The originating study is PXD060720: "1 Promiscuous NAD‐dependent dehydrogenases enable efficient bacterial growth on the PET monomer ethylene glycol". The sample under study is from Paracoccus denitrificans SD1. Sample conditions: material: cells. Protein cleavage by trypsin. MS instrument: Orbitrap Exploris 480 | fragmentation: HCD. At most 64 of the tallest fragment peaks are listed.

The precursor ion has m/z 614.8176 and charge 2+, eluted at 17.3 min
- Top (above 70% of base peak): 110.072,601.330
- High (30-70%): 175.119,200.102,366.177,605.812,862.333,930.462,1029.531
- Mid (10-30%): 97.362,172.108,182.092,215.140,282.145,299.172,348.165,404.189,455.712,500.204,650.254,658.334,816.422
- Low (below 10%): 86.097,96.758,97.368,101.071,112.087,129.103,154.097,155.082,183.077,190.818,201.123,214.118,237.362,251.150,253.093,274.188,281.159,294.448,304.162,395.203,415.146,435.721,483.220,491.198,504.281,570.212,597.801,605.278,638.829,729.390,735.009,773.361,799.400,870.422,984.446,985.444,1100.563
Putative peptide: QAVNSQPSIER
ID confidence: firm, 99%
Other possibilities: nothing close
Chemical formula: C50H85N17O19
Monoisotopic mass: 1227.6208 Da
Cleavages seen: 9 of 10
Organism: Paracoccus denitrificans
Measured neutral mass: 1227.621 Da
Annotated peaks: 86.097 [L/I immonium], 101.071 [a1], 112.087 [R-NH3 immonium], 172.108 [a2], 175.119 [y1], 182.092 [b2-H2O], 183.077 [b2-NH3], 200.102 [b2], 201.123 [int. SI], 214.118 [int. VN], 281.159 [b3-H2O], 282.145 [b3-NH3], 299.172 [b3], 304.162 [y2], 395.203 [b4-H2O], 483.220 [b5-NH3], 504.281 [y4], 601.330 [y5], 605.812 [parent-H2O^2+], 729.390 [y6], 799.400 [y7-NH3], 816.422 [y7], 930.462 [y8], 1029.531 [y9], 1100.563 [y10]